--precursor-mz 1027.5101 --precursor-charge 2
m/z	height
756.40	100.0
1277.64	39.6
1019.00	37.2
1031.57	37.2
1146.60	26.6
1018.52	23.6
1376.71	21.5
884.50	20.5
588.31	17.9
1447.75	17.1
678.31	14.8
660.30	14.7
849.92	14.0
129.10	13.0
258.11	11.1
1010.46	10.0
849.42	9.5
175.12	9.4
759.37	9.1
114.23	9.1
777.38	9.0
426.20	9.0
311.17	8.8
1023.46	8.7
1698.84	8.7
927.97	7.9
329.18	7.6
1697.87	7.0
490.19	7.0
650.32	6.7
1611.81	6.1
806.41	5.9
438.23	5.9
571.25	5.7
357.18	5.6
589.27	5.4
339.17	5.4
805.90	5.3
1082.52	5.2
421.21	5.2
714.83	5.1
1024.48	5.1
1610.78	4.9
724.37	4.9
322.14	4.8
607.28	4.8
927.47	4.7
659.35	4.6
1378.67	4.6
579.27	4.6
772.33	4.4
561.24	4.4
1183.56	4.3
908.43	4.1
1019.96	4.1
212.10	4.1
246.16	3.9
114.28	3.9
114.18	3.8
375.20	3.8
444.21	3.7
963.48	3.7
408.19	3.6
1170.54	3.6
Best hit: EAGVSYAVMDFKPAPASSAR (0.99)
Modifications: none
Chemical formula: C90H140N24O29S
Monoisotopic mass: 2052.9939 Da
Error: +5.7 ppm
Matched intensity: 74%
Bonds covered: 15 of 19
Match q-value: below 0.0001
From protein: Cytidine/deoxycytidylate deaminase family protein (DVU_1202, Q72CT1)
Residues: 138-157
Stretches of unproven order: E1-A2, P15-S18
What each peak is:
mz,ion
756.40,y(8)
1277.64,y(12)
1019.00,parent-NH3(2+)
1031.57,y(10)
1146.60,y(11)
1376.71,y(13)
884.50,y(9)
588.31,y(6)
1447.75,y(14)
678.31,b(7)
660.30,b(7)-H2O
849.92,y(16)(2+) isotope
258.11,b(3)
849.42,y(16)(2+)
175.12,y(1)
759.37,b(8)-H2O
777.38,b(8)
426.20,b(5)-H2O
1023.46,b(10)
927.97,y(18)(2+) isotope
329.18,a(4)
650.32,a(7)
806.41,y(15)(2+) isotope
357.18,b(4)
339.17,b(4)-H2O
805.90,y(15)(2+)
421.21,internal VSYA
724.37,y(14)(2+)
322.14,internal SYA
607.28,b(6)
927.47,y(18)(2+)
659.35,y(7)
908.43,b(9)
246.16,y(2)
444.21,b(5)

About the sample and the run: The study covers Nitratidesulfovibrio vulgaris str. Hildenborough and Methanococcus maripaludis S2. Experimental condition: material: whole cells; medium: CCMA medium, anaerobic, 37 °C; time: stationary phase. Proteins were subjected to digestion with trypsin. The peptide ions were fragmented by HCD; the mass spectrometer was Orbitrap Exploris 480.